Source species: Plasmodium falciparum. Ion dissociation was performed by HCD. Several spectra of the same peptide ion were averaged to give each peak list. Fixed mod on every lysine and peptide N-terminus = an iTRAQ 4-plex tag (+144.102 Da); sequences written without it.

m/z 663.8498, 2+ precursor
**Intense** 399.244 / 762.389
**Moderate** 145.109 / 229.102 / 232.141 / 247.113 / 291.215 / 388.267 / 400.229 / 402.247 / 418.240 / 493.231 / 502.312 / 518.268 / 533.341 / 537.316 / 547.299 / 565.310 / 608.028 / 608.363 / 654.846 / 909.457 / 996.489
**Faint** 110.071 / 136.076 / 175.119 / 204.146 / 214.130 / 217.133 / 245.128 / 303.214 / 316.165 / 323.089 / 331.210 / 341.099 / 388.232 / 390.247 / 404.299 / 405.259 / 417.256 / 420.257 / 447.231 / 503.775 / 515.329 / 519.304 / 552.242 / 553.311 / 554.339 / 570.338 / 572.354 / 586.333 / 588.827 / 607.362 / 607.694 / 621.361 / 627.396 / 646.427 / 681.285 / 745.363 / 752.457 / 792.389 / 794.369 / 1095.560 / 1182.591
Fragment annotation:
- 762.389: y7
- 400.229: b3-H2O
- 547.299: b4-H2O
- 996.489: y9
- 145.109: cleaved tag
- 537.316: a4
- 909.457: y8
- 565.310: b4
- 232.141: b1
- 418.240: b3
- 654.846: precursor-H2O^2
- 518.268: y5
- 331.210: b2
- 204.146: a1
- 447.231: y4
- 1095.560: y10
- 390.247: a3
- 745.363: y7-NH3
- 217.133: FP-CO internal
- 245.128: FP internal
- 175.119: y1
- 303.214: a2
- 316.165: PFA internal
Possible sequences: {"SVSFPFAANSR": "99%"}
Modifications: only the fixed ones
Molecular formula: C57[13C]3H91N16[15N]O17
Explained intensity: 46%